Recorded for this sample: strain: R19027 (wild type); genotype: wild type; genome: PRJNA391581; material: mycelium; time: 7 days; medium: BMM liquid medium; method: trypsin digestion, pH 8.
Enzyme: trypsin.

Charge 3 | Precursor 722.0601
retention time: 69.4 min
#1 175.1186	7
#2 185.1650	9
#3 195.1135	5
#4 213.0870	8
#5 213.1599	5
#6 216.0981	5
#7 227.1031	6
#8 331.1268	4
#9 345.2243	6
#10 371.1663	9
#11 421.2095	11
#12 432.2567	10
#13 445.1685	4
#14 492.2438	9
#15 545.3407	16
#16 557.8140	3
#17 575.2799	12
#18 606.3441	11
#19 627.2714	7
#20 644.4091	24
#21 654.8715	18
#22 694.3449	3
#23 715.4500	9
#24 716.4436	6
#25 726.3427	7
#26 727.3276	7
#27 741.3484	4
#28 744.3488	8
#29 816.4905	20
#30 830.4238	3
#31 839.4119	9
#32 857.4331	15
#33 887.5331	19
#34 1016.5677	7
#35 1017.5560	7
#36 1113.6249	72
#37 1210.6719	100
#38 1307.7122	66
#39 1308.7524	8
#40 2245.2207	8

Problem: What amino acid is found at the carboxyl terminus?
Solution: R (arginine).

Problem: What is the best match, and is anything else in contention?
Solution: LVSQDNSIPPPEATAVISGIR
Match confidence: near certain
Also possible: -

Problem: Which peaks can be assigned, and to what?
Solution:
y(1): 175.1186
a(2): 185.1650
int PP: 195.1135
b(2): 213.1599
int SQ: 216.0981
int PE: 227.1031
int SQD: 331.1268
y(3): 345.2243
int PPPE: 421.2095
y(4): 432.2567
int SQDN: 445.1685
int PPPEA: 492.2438
y(5): 545.3407
y(6): 644.4091
y(7): 715.4500
b(7)-18: 726.3427
b(7)-17: 727.3276
b(7): 744.3488
y(8): 816.4905
b(8)-18: 839.4119
b(8): 857.4331
y(9): 887.5331
y(10): 1016.5677
y(11): 1113.6249
y(12): 1210.6719
y(13): 1307.7122